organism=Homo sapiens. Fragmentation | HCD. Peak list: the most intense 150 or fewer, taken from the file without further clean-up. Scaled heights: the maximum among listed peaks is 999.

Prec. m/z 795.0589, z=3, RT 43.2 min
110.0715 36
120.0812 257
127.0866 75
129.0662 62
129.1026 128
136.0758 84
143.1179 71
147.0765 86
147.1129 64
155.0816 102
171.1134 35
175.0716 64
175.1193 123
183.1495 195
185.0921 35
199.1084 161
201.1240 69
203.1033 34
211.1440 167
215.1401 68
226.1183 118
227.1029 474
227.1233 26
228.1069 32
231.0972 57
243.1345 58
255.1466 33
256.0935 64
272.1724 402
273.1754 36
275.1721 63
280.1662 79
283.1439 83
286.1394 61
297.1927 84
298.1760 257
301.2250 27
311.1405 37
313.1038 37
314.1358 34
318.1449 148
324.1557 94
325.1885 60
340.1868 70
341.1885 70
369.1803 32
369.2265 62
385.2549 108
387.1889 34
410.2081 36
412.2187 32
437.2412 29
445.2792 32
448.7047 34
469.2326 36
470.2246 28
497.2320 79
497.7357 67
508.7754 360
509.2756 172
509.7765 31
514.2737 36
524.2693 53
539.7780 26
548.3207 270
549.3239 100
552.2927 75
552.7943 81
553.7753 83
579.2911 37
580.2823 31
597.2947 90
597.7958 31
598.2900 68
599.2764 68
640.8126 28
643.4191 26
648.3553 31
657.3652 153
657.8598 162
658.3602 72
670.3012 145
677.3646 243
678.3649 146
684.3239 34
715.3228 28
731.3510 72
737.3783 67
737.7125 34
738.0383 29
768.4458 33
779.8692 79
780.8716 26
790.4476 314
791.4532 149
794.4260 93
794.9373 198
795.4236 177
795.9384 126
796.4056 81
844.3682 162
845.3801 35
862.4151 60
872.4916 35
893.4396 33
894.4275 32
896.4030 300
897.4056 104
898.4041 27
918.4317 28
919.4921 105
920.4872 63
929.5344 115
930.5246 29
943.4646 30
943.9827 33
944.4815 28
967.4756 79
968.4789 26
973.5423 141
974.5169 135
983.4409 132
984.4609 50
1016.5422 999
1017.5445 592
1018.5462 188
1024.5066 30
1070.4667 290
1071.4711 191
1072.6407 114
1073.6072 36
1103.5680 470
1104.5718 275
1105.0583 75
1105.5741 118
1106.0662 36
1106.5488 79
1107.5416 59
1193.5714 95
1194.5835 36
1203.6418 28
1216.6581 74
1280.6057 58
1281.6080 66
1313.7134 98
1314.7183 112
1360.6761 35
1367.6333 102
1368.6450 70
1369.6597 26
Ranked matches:
1. SSPEGKEEPEPLSPELEYIPR, probability 99%
Mods: none | Chemical formula: C105H163N25O38 | Bond coverage: 14 of 20 | Source protein: Probable thioesterase PNKD (PNKD, Q8N490) | Protein positions: 45-65 | Protein's organism: Homo sapiens
Matched peaks: y1 (175.1193), y2 (272.1724), y3 (385.2549), y4 (548.3207), y5 (677.3646), y6 (790.4476), y7 (919.4921), y8 (1016.5422), y8 2+ (508.7754), y9 (1103.5680), y9 2+ (552.2927), y10 (1216.6581), y11 (1313.7134), y11 2+ (657.3652), y19 2+ (1105.0583), b2 (175.0716), b7 (715.3228), b8 (844.3682), b10 (1070.4667), b12 (1280.6057), b12 2+ (640.8126), b13 (1367.6333), b13 2+ (684.3239), b17 2+ (918.4317), y2-NH3 (255.1466), y11-H2O 2+ (648.3553), a2 (147.0765), internal PL-CO (183.1495), internal SP (185.0921), internal PE-CO (199.1084), internal LS (201.1240), internal PL (211.1440), internal EL-CO (215.1401), internal PE (227.1029), internal EL (243.1345), internal PLS-H2O (280.1662), internal PLS (298.1760), internal SPE (314.1358), internal PEP (324.1557), internal EPL (340.1868), internal KEE-H2O (369.1803), internal KEE (387.1889), internal PEGK (412.2187), internal PEPL (437.2412), internal PELE (469.2326), internal PEPLS (524.2693), internal PEGKEE (670.3012), imm(Y) (136.0758), internal PE iso1 (228.1069), y2 iso1 (273.1754), y8 2+ iso1 (509.2756), y8 2+ iso2 (509.7765), y4 iso1 (549.3239), y9 2+ iso1 (552.7943), y5 iso1 (678.3649), y6 iso1 (791.4532), y7 iso1 (920.4872), y8 iso1 (1017.5445), y8 iso2 (1018.5462), b10 iso1 (1071.4711), y9 iso1 (1104.5718), y9 iso2 (1105.5741), b12 iso1 (1281.6080), y11 iso1 (1314.7183), b13 iso1 (1368.6450), b13 iso2 (1369.6597)